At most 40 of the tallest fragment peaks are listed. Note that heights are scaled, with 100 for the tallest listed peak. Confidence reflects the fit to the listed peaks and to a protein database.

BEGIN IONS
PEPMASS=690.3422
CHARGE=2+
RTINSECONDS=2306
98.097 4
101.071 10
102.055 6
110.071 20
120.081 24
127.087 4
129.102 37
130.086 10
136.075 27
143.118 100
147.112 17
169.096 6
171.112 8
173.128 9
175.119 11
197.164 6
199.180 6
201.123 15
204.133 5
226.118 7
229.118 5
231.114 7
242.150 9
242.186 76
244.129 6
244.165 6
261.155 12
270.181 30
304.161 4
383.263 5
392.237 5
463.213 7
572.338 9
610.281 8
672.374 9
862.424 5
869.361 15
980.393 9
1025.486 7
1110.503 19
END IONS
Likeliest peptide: [+57.0215]-IVLQGSDFSDNK (probable)
Theoretical neutral mass: 1378.6729 Da
Precursor mass error: -2.2 ppm
Explained intensity: 69%
Bonds covered: 8 of 11
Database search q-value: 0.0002
Neutral mass: 1378.670 Da
Ion assignments:
ion	m/z
y1+ +K	147.112
y2+ +N	261.155
y4+ +SD	463.213
y5+ +F	610.281
y8+ +GSD	869.361
y10+ +LQ	1110.503
b1+ +[+57.0215]-I	171.112
b2+ +V	270.181
b3+ +L	383.263
y1-H2O+	129.102
y1-NH3+	130.086
y2-NH3+	244.129
y9-NH3+	980.393
a1+	143.118
a2+	242.186
internal LQ	242.150
immonium Q	101.071
immonium F	120.081

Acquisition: The sample comes from Phaeodactylum tricornutum. Experimental condition: material: cells. Cleavage enzyme: trypsin. Instrument = Q Exactive Plus.